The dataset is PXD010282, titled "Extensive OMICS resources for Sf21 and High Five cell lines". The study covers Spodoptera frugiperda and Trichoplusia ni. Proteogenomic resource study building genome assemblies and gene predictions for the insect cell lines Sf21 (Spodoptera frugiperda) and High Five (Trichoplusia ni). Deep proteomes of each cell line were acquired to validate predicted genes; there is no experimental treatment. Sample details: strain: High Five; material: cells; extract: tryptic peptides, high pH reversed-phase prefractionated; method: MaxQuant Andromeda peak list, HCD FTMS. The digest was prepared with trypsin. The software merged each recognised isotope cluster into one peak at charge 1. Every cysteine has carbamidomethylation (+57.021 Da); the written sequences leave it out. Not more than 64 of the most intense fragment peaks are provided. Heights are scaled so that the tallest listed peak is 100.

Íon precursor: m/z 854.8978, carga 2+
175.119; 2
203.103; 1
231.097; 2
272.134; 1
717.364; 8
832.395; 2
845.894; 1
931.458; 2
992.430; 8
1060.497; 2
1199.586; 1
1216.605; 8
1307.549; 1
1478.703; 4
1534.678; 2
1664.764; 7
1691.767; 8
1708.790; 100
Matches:
  TEFDREVDNNSINR (firm)
Calculated mass: 1707.7812 Da
Mass error: -0.1 ppm
Intensity explained: 90%
Protein match: Phosphotransferase (LOC113497947, A0A7E5VZ12)
Protein positions: 263-276
Neutral mass: 1707.781 Da
Order not fixed by the main ion series: T1-E2, F3-D4, N9-S11, I12-N13
Fragment matches:
precursor+: 1708.79
y(10)+: 1216.61
b(8)+: 992.43
y(6)+: 717.36
y(12)+: 1478.70
y(9)+: 1060.50
y(7)+: 832.40
y(8)+: 931.46
b(13)+: 1534.68
y(1)+: 175.12
b(2)+: 231.10
b(11)+: 1307.55
y(10)-NH3+: 1199.59
y(2)-NH3+: 272.13
a(2)+: 203.10
precursor-H2O++: 845.89